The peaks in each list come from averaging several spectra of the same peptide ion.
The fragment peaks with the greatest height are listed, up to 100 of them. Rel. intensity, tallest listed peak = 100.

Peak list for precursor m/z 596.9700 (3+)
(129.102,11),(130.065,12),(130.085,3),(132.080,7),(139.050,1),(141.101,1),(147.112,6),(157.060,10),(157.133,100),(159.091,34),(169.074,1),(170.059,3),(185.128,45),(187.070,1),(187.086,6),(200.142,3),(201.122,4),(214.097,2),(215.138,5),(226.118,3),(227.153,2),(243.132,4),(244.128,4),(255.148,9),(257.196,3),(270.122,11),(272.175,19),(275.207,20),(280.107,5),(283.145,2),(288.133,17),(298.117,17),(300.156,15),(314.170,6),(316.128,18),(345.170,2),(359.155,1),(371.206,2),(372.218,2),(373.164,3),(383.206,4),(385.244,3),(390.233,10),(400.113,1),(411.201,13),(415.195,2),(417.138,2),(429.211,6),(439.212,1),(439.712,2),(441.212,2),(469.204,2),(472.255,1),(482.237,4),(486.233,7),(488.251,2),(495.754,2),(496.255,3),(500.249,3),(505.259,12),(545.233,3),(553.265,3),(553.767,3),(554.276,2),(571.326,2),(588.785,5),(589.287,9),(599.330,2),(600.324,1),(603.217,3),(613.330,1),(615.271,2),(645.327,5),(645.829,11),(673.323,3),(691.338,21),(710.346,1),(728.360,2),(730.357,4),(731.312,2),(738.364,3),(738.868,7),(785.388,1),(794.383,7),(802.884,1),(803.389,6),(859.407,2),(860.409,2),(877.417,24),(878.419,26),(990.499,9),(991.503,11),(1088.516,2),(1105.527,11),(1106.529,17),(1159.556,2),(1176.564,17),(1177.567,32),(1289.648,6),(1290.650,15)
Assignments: 157.133 a_2; 185.128 b_2; 159.091 imm(W); 878.419 y_6 iso1; 877.417 y_6; 691.338 y_5; 275.207 y_2; 316.128 int(EW); 298.117 int(EW-H2O); 1176.564 y_9; 288.133 int(EW-CO); 300.156 int(LAD); 411.201 int(LEW-H2O); 505.259 y_4; 129.102 y_1-H2O; 1105.527 y_8; 390.233 y_3; 990.499 y_7; 486.233 int(WLAD); 314.170 b_3; 429.211 int(LEW); 147.112 y_1; 1289.648 y_10; 588.785 y_9^2; 215.138 int(LE-CO); 645.327 y_10^2; 243.132 int(LE); 482.237 b_4-H2O; 244.128 y_4-H2O^2; 500.249 b_4; 603.217 int(WWDD); 130.085 y_1-NH3; 545.233 int(WDDK); 257.196 y_2-H2O; 673.323 y_5-H2O; 553.767 y_8^2 iso1; 738.364 y_11^2; 553.265 y_8^2; 373.164 int(WW); 371.206 int(WLA); 415.195 int(DIW); 417.138 int(WDD); 495.754 y_7^2; 345.170 int(WW-CO); 439.712 y_6^2 iso1; 554.276 y_8^2 iso2; 372.218 y_3-H2O; 187.070 int(AD); 359.155 int(DDK); 439.212 y_6^2; 472.255 a_4; 802.884 y_12^2; 613.330 b_5
Best hit: ALEWLADIWWDDKK
Posterior probability: 0.99
Next best: none in contention
Theoretical neutral mass: 1787.8883 Da; Intensity explained: 67%

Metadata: Method used for fragmentation: HCD.